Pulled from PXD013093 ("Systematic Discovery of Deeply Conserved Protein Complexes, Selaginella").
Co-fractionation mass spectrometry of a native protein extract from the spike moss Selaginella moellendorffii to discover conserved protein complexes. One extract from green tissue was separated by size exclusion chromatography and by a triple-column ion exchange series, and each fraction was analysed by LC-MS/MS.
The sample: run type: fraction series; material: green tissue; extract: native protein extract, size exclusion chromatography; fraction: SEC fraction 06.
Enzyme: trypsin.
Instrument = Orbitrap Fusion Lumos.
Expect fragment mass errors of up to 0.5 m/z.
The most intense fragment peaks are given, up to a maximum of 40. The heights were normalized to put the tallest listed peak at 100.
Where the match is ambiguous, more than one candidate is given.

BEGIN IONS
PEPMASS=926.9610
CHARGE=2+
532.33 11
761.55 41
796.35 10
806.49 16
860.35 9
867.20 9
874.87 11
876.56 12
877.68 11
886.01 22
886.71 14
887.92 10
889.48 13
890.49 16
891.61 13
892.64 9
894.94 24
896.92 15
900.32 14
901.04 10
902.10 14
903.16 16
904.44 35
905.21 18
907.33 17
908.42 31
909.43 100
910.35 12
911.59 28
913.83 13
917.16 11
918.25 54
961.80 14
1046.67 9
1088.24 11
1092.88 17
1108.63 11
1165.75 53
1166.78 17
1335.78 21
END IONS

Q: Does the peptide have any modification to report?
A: Yes, the following: oxidation on M8.

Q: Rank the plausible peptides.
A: QLFEGIGM(+15.99)TVTQEQQK - confident, 99%

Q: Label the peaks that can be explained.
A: y4 (532.33), y6 (761.55), y14²⁺ (806.49), parent-H2O²⁺ (918.25), y8 (961.80), y9 (1108.63), y10 (1165.75), y10 13C (1166.78), y12 (1335.78)

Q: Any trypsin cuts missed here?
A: Missed cleavages: none.